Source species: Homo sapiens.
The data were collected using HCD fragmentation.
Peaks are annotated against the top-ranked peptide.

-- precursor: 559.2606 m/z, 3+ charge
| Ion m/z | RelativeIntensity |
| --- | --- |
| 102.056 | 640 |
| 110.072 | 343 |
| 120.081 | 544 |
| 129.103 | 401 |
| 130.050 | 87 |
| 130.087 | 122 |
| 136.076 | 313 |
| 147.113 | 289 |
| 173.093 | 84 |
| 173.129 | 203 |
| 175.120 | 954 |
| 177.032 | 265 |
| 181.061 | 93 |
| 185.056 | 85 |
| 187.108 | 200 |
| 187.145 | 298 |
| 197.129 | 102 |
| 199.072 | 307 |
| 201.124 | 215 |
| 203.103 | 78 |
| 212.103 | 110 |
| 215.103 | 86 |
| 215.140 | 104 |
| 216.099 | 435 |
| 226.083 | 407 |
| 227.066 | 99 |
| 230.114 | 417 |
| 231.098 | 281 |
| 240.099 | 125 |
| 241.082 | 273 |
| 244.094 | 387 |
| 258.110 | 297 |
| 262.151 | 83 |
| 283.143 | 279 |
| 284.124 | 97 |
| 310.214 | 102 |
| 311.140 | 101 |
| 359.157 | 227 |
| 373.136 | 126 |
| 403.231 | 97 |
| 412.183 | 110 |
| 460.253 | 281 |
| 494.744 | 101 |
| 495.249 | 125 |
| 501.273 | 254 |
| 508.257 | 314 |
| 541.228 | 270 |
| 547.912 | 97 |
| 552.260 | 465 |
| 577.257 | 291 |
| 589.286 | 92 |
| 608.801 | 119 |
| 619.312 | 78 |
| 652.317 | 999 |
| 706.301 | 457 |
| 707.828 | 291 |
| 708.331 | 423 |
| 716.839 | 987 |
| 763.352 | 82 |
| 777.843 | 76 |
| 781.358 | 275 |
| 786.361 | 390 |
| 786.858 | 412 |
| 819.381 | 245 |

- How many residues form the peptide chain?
  Peptide length = 14 residues.

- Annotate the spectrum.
  y1 +R (175.120) | y3 +LD (403.231) | y4 +G (460.253) | y8²⁺ (494.744) | y9²⁺ +D (552.260) | y10²⁺ +L (608.801) | y11²⁺ +S (652.317) | y12²⁺ +E (716.839) | y13²⁺ +E (781.358) | b2 +NE (244.094) | b3 +E (373.136) | y12-H2O²⁺ (707.828) | y12-NH3²⁺ (708.331) | b2-H2O (226.083) | b2-NH3 (227.066) | a2 (216.099) | immonium E (102.056) | y8²⁺ isotope (495.249)

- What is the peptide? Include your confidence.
  1) NEESLDRNEEGLDR, probability 99%